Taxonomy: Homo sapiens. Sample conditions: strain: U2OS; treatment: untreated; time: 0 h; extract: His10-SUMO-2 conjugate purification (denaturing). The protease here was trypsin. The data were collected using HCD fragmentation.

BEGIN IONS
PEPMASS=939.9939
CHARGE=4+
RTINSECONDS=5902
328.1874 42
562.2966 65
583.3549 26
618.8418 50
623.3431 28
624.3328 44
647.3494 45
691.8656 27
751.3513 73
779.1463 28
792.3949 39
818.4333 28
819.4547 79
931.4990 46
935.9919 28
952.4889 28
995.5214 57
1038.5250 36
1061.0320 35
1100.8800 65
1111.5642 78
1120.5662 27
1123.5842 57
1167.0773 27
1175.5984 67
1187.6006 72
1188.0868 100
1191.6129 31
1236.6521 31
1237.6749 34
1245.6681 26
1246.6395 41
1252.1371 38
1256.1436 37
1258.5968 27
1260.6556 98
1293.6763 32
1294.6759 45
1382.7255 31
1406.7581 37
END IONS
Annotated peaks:
819.45  y8
1245.67  y12
623.34  y12(2+)
995.52  y18(2+)
1061.03  y19(2+) +M
1111.56  y20(2+) +T
1175.60  y21(2+) +Q
1260.66  y23(2+) +GI
583.35  b5
1123.58  b10
562.30  b10(2+)
1236.65  b11 +I
618.84  b11(2+)
1293.68  b12 +G
647.35  b12(2+)
1406.76  b13 +I
818.43  b15(2+) +QT
1256.14  b22(2+)
1167.08  y21-17(2+)
1252.14  y23-17(2+)
1294.68  b12+i
Best hit: ALIERPSQNNIGIQTMEC(cam)SLRVPETVSAATQTIK via the M+1 peak
Probability correct: 90%
Next best: -
Calculated monoisotopic mass: 3754.9346 Da
Protein: TP53-binding protein 1 (TP53BP1, Q12888)
Protein positions: 1142-1175
Species: Homo sapiens
Order not shown by the fragments: A1-R5, P6-N10, E17-V22, P23-V26, S27-K34